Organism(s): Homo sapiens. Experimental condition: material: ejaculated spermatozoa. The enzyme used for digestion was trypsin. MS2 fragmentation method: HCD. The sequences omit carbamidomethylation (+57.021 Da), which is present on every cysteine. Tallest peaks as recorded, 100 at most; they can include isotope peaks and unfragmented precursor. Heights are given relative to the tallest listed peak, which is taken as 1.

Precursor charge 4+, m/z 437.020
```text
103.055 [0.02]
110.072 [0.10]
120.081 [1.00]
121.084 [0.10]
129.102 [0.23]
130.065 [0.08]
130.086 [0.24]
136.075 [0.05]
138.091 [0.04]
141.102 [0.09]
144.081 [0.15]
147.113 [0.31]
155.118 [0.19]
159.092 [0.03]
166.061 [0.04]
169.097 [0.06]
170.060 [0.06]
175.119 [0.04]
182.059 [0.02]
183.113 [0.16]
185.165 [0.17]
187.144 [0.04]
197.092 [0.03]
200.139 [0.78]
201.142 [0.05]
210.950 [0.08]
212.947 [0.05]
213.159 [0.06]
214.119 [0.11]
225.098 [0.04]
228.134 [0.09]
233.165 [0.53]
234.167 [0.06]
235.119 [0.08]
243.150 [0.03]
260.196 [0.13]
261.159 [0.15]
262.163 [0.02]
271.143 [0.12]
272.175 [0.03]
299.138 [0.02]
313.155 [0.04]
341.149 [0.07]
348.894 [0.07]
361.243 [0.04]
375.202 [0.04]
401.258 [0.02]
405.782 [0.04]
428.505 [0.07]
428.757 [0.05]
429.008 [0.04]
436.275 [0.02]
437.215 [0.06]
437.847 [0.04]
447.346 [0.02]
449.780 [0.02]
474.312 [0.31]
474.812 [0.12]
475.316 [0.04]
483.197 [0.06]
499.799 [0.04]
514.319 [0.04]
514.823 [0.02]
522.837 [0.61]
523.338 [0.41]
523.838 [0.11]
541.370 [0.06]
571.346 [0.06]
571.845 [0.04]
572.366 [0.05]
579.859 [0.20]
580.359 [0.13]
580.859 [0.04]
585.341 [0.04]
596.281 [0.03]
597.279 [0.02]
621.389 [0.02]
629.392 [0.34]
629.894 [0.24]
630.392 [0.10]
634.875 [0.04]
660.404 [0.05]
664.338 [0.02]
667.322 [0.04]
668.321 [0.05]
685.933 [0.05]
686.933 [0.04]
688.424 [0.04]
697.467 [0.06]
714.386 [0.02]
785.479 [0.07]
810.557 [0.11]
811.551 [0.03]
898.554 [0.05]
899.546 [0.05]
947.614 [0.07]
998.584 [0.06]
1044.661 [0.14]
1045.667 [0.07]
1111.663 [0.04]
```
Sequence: NLFIVNPHLRPALLK
Assignment confidence: 99%
Alternative assignments: -
Monoisotopic mass: 1744.0512 Da; Explained intensity: 74%; Bonds covered: 12 of 14; Protein: Dynein axonemal heavy chain 6 (DNAH6, Q9C0G6); Location: 304-318; Species: Homo sapiens; Order not shown by the fragments: N1-L2, P11-A12
Explained peaks: 147.113 -> y1 | 260.196 -> y2 | 187.144 -> y3++ | 541.370 -> y5 | 697.467 -> y6 | 233.165 -> y6+++ | 810.557 -> y7 | 405.782 -> y7++ | 947.614 -> y8 | 474.312 -> y8++ | 1044.661 -> y9 | 522.837 -> y9++ | 348.894 -> y9+++ | 579.859 -> y10++ | 629.392 -> y11++ | 685.933 -> y12++ | 228.134 -> b2 | 375.202 -> b3 | 129.102 -> y1-H2O | 130.086 -> y1-NH3 | 514.319 -> y9-NH3++ | 571.346 -> y10-NH3++ | 200.139 -> a2 | 141.102 -> internal PA-CO | 169.097 -> internal PA | 185.165 -> internal IV-CO | 213.159 -> internal IV | 214.119 -> internal VN | 235.119 -> internal PH | 261.159 -> internal LF | 110.072 -> immonium H | 120.081 -> immonium F | 121.084 -> immonium F M+1 | 201.142 -> a2 M+1 | 262.163 -> internal LF M+1 | 474.812 -> y8++ M+1 | 475.316 -> y8++ M+2 | 514.823 -> y9-NH3++ M+1 | 523.338 -> y9++ M+1 | 523.838 -> y9++ M+2 | 571.845 -> y10-NH3++ M+1 | 580.359 -> y10++ M+1 | 580.859 -> y10++ M+2 | 629.894 -> y11++ M+1 | 630.392 -> y11++ M+2 | 1045.667 -> y9 M+1